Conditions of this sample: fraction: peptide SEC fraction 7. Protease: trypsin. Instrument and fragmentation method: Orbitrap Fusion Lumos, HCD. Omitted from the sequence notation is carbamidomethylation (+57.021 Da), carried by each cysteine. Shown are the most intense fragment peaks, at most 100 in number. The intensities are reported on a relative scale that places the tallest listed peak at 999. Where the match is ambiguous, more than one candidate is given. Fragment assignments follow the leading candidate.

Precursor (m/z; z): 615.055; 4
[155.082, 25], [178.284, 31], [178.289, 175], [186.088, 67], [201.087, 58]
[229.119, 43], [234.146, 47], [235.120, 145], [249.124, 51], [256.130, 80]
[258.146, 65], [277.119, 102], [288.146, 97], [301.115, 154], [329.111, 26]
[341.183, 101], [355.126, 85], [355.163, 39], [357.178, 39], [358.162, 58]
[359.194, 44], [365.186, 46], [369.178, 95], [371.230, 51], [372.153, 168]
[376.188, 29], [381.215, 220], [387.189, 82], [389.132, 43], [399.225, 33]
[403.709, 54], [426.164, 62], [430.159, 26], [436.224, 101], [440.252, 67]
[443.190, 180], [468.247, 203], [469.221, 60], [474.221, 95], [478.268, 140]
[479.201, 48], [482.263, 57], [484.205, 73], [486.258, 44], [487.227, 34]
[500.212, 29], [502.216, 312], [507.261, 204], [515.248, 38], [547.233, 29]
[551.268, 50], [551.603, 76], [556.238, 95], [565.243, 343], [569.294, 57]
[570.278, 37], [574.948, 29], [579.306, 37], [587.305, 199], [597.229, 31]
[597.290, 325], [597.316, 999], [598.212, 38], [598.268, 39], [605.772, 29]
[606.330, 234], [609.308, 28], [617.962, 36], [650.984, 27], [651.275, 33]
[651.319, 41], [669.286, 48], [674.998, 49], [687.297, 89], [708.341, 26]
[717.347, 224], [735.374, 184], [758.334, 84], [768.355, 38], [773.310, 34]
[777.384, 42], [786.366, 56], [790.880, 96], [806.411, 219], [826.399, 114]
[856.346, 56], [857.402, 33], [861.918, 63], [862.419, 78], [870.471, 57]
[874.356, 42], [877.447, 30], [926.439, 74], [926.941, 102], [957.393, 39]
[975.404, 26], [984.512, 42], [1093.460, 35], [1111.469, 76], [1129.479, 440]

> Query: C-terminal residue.
Lysine [K].

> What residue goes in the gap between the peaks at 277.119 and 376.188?
The gap is 99.069, which matches valine (V), residue mass 99.068.

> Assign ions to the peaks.
234.15 [y2 +SK]; 365.19 [y3 +M]; 436.22 [y4 +A]; 507.26 [y5 +A]; 606.33 [y6 +V]; 735.37 [y7 +E]; 806.41 [y8 +A]; 403.71 [y8(2+)]; 877.45 [y9 +A]; 570.28 [y11(2+) +DF]; 277.12 [b2 +FE]; 376.19 [b3 +V]; 609.31 [b11(2+)]; 717.35 [b13(2+) +TD]; 790.88 [b14(2+) +F]; 826.40 [b15(2+) +A]; 861.92 [b16(2+) +A]; 926.44 [b17(2+) +E]; 651.32 [b12-NH3(2+)]; 708.34 [b13-H2O(2+)]; 249.12 [a2]; 357.18 [internal-GEGI]; 371.23 [internal-IEK]; 486.26 [internal-EKVE]; 862.42 [b16(2+) M+1]; 926.94 [b17(2+) M+1]

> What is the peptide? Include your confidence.
FEVGEGIEKVETDFAAEVAAMSK
How sure: 99%

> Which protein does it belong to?
Elongation factor Ts (tsf, P0A6P3), residues 259 to 281.

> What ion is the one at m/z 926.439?
The ion b17(2+) accounts for m/z 926.439: the first 17 residues (FEVGEGIEKVETDFAAE), charge 2+.

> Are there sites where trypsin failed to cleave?
1, namely after K9.